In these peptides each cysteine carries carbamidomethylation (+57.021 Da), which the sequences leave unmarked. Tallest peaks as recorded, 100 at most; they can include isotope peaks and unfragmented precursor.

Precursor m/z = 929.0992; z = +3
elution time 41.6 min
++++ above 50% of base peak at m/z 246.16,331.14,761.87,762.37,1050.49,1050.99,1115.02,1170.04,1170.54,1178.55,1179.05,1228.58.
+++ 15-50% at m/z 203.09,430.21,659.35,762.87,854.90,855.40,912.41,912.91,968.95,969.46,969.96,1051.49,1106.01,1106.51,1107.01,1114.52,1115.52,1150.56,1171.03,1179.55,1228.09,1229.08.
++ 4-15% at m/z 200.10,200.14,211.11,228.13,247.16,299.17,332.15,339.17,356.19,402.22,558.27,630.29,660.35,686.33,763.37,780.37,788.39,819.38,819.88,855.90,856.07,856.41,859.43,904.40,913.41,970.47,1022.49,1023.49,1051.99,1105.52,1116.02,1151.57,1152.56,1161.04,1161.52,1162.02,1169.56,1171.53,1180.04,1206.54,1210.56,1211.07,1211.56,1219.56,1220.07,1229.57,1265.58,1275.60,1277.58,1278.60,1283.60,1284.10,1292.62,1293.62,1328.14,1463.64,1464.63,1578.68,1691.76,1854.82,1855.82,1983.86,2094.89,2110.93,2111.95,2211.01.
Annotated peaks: 246.16 is y2, 659.35 is y6, 788.39 is y7, 859.43 is y8, 1022.49 is y9, 1150.56 is y10, 1265.58 is y11, 761.87 is y13^2, 819.38 is y14^2, 854.90 is y15^2, 912.41 is y16^2, 968.95 is y17^2, 1050.49 is y18^2, 1114.52 is y19^2, 1178.55 is y20^2, 1228.09 is y21^2, 203.09 is b2, 331.14 is b3, 430.21 is b4, 558.27 is b5, 686.33 is b6, 1691.76 is y15-NH3, 2211.01 is y19-NH3, 1105.52 is y19-H2O^2, 1106.01 is y19-NH3^2, 1170.04 is y20-NH3^2, 1219.56 is y21-NH3^2, 1283.60 is y22-NH3^2, 402.22 is a4, 200.10 is int AQ, 200.14 is int QV-CO, 228.13 is int QV, 299.17 is int AQV, 356.19 is int QVQ, 247.16 is y2 isotope, 332.15 is b3 isotope, 660.35 is y6 isotope, 762.37 is y13^2 isotope, 762.87 is y13^2 2nd isotope, 763.37 is y13^2 3rd isotope, 819.88 is y14^2 isotope, 855.40 is y15^2 isotope, 855.90 is y15^2 2nd isotope, 856.41 is y15^2 3rd isotope, 912.91 is y16^2 isotope, 913.41 is y16^2 2nd isotope, 969.46 is y17^2 isotope, 969.96 is y17^2 2nd isotope, 970.47 is y17^2 3rd isotope, 1023.49 is y9 isotope, 1050.99 is y18^2 isotope, 1051.49 is y18^2 2nd isotope, 1051.99 is y18^2 3rd isotope, 1106.51 is y19-NH3^2 isotope, 1107.01 is y19-NH3^2 2nd isotope, 1115.02 is y19^2 isotope, 1115.52 is y19^2 2nd isotope, 1116.02 is y19^2 3rd isotope, 1151.57 is y10 isotope, 1170.54 is y20-NH3^2 isotope, 1171.03 is y20-NH3^2 2nd isotope, 1171.53 is y20-NH3^2 3rd isotope, 1179.05 is y20^2 isotope, 1179.55 is y20^2 2nd isotope, 1180.04 is y20^2 3rd isotope, 1220.07 is y21-NH3^2 isotope, 1228.58 is y21^2 isotope, 1229.08 is y21^2 2nd isotope, 1229.57 is y21^2 3rd isotope, 1284.10 is y22-NH3^2 isotope
Assignment: MAQVQQYLDADTRDQYAEGQLDAR
Certainty: 0.99
Chemical formula: C116H181N35O43S; Bond coverage: 17 of 23; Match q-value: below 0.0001; From protein: BAR domain-containing protein (FUG_LOCUS511780, A0A2H3HMQ9); Protein positions: 221-244; Protein's organism: Gibberella zeae; Observed mass: 2784.276 Da; Order not shown by the fragments: M1-A2, T12-R13, G19-D22, A23-R24

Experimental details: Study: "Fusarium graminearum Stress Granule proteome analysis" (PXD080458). Sample organism: Fusarium graminearum. Conditions of this sample: extract: stress granule-enriched fraction. Digestion was done with trypsin. Measurements were performed with Q Exactive as the instrument.